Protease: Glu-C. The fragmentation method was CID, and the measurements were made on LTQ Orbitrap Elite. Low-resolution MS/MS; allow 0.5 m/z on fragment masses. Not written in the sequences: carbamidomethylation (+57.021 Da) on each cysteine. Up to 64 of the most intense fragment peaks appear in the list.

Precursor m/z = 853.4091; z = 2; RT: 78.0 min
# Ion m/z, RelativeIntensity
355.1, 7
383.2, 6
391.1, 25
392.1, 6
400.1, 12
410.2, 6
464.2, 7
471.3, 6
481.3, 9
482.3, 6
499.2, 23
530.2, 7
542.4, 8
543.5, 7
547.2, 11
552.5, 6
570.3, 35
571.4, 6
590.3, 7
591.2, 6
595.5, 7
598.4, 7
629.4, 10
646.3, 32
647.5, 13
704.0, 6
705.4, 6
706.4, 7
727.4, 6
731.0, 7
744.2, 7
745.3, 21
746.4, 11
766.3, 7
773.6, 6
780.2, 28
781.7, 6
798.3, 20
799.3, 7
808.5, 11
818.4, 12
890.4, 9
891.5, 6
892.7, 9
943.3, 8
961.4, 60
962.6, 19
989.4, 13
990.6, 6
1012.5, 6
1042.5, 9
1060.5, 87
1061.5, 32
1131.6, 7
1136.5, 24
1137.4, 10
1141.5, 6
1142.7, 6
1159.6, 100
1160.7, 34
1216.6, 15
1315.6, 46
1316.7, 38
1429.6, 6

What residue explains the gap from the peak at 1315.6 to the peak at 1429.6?
They sit 114.0 apart, and that matches asparagine (N) (residue mass 114.0).

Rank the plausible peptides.
APSKDAPMYVVGVNEE (0.99)

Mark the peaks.
ion	m/z
b11	1159.6
b10	1060.5
b9	961.4
b13	1315.6
b13 13C	1316.7
b6	570.3
b11 13C	1160.7
y6	646.3
b10 13C	1061.5
y3	391.1
y10	1136.5
b5	499.2
y7	745.3
b8	798.3
b9 13C	962.6
b12	1216.6
y15++	818.4
y5	547.2
y7 13C	746.4
y10 13C	1137.4
b5-H2O or b9++	481.3
b10-H2O	1042.5
y8-H2O	890.4
a6	542.4
y5-NH3	530.2
b8 13C	799.3
a11	1131.6
b14	1429.6
y3 13C	392.1
b6 13C	571.4
y7-H2O	727.4
b11-NH3	1142.7
a5	471.3
b11-H2O	1141.5

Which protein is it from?
Glyceraldehyde-3-phosphate dehydrogenase 1 (tdh1, P78958), residues 123 to 138.

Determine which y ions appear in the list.
y3, y5, y6, y7, y10 and y15.

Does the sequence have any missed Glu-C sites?
Missed cleavage count: 1; located after E15.

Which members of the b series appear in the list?
b5, b6, b8, b9, b10, b11, b12, b13 and b14.